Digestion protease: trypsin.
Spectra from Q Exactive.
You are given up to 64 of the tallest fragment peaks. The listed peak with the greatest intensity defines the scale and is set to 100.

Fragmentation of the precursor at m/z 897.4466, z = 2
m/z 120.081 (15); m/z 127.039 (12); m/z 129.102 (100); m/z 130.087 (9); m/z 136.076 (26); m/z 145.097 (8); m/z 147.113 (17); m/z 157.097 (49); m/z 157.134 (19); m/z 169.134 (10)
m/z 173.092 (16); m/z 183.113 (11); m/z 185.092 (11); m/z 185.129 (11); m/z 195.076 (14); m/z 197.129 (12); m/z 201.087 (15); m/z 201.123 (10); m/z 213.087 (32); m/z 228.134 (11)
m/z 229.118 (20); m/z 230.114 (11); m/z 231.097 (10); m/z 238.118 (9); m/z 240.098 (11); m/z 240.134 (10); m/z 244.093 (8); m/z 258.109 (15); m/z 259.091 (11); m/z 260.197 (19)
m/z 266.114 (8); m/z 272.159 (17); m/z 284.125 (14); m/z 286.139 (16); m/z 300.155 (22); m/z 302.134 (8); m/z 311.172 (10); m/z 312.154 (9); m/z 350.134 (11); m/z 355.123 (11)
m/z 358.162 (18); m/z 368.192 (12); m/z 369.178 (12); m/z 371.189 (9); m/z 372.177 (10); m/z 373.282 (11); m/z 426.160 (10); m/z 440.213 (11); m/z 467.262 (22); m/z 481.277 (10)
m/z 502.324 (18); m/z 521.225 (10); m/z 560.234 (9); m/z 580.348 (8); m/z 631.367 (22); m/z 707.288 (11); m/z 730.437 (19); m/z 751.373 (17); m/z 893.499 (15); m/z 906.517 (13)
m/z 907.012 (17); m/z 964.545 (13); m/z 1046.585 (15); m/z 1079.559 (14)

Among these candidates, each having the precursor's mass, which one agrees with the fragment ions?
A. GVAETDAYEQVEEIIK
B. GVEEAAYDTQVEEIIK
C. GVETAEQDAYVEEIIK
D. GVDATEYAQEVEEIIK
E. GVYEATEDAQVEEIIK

It's C: GVETAEQDAYVEEIIK. For the b and y ions, the match counts are 8 for A, 8 for B, 11 for C, 7 for D and 7 for E.

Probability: 0.99
Assignments:
* 129.10 = a2
* 157.10 = b2
* 136.08 = imm. Y
* 631.37 = y5
* 730.44 = y6
* 260.20 = y2
* 502.32 = y4
* 358.16 = int(VEE)
* 147.11 = y1
* 286.14 = b3
* 893.50 = y7
* 284.13 = int(ETA-H2O)
* 1079.56 = y9
* 964.55 = y8
* 369.18 = b4-H2O
* 440.21 = b5-H2O
* 350.13 = int(DAY)
* 373.28 = y3
* 521.23 = int(YVEE)
* 372.18 = int(EEI)
* 130.09 = y1-NH3
* 302.13 = int(ETA)